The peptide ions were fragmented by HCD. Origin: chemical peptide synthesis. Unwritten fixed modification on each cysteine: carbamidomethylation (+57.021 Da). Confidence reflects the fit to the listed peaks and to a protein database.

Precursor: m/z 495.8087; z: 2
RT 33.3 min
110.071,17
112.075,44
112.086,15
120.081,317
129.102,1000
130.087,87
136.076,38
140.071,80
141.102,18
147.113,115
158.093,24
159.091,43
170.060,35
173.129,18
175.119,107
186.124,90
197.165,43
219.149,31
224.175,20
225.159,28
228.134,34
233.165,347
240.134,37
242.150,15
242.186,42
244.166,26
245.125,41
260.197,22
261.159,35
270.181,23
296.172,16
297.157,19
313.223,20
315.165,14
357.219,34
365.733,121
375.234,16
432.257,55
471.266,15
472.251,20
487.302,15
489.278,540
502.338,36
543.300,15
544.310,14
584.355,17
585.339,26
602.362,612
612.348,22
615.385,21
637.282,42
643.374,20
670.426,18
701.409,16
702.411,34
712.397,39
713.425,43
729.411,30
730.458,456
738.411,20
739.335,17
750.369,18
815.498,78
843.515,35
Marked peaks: y1 +R = 175.119 | y3 +LS = 375.234 | y4 +G = 432.257 | y5 +G = 489.278 | y6 +L = 602.362 | y7 +K = 730.458 | y7^2+ = 365.733 | b2 +FI = 261.159 | b4 +KL = 502.338 | y1-NH3 = 158.093 | y2-NH3 = 245.125 | y5-H2O = 471.266 | y5-NH3 = 472.251 | y6-H2O = 584.355 | y6-NH3 = 585.339 | y7-NH3 = 713.425 | a2 = 233.165 | int(LGG) = 228.134 | int(IK) = 242.186 | int(GGLS) = 315.165 | immonium R-NH3 = 112.086 | immonium F = 120.081
Candidate: FIKLGGLSR
Est. probability: 0.99
Modified residues: none; Molecular formula: C46H79N13O11; Monoisotopic mass: 989.6022 Da; Intensity explained: 55%; Neutral mass: 989.603 Da; Order not fixed by the main ion series: F1-I2, L7-S8